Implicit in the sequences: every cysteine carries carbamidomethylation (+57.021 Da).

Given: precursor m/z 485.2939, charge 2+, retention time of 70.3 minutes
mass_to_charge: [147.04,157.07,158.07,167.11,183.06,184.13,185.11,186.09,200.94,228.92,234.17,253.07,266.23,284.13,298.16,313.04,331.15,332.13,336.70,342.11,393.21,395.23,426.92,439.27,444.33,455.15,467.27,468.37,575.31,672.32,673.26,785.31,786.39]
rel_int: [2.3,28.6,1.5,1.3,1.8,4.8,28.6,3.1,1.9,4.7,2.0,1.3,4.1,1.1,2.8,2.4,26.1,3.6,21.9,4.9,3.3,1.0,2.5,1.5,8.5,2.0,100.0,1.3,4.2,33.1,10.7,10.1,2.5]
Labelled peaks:
- y1, 147.04
- y3, 331.15
- y4, 444.33
- y5, 575.31
- y6, 672.32
- y6^2, 336.70
- y7, 785.31
- y7^2, 393.21
- b2, 185.11
- b3, 298.16
- b4, 395.23
- y3-H2O, 313.04
- b2-H2O, 167.11
- a2, 157.07
- y6 iso1, 673.26
- y7 iso1, 786.39
Match: AILPMLPSK
Posterior probability: 99%
Mods: none
Theoretical neutral mass: 968.5729 Da
Error: +0.4 ppm
Matched intensity: 57%
Bonds covered: 6 of 8
Species: Filifactor alocis
Precursor neutral mass: 968.573 Da
Order taken from the database: A1-I2, P7-S8

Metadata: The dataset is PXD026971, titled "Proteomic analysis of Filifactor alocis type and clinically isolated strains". This sample is of Filifactor alocis origin. Recorded for this sample: material: cells; medium: fastidious anaerobe agar; time: 3 days; extract: tryptic digest (PreOmics iST). Digestion enzyme: trypsin. Peptides were fragmented with HCD and the spectra were recorded on Orbitrap Fusion. The fragment scans are low resolution (about ±0.5 m/z).